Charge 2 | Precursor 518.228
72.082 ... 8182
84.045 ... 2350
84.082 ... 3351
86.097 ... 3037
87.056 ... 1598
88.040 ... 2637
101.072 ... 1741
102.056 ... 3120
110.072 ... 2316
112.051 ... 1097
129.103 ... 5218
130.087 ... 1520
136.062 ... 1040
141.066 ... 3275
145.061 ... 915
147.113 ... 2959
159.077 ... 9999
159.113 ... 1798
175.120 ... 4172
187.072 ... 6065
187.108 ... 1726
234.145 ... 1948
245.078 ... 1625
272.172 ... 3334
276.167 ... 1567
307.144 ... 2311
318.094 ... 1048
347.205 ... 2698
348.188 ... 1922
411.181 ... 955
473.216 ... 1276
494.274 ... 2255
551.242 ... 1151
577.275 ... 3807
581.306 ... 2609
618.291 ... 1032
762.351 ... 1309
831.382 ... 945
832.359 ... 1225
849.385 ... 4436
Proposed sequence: GESGQSW(diox)PR (strong, 90%)
Mods: dioxidation on W7; Chemical formula: C42H62N14O17; Monoisotopic mass: 1034.4417 Da; Cleavages seen: 5 of 8; From protein: Prostaglandin E synthase 3 (PTGES3, Q15185); Measured neutral mass: 1034.441 Da
Ions assigned: {"84.045": "E-H2O immonium", "101.072": "Q immonium", "102.056": "E immonium", "159.077": "a2", "175.120": "y1", "187.072": "b2", "272.172": "y2", "473.216": "y3-NH3", "577.275": "y4", "762.351": "y6", "831.382": "y7-H2O", "832.359": "y7-NH3", "849.385": "y7"}

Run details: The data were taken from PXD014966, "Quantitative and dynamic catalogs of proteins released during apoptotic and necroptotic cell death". Species sampled: Homo sapiens. Digested with trypsin. The technique used to fragment the peptides was HCD.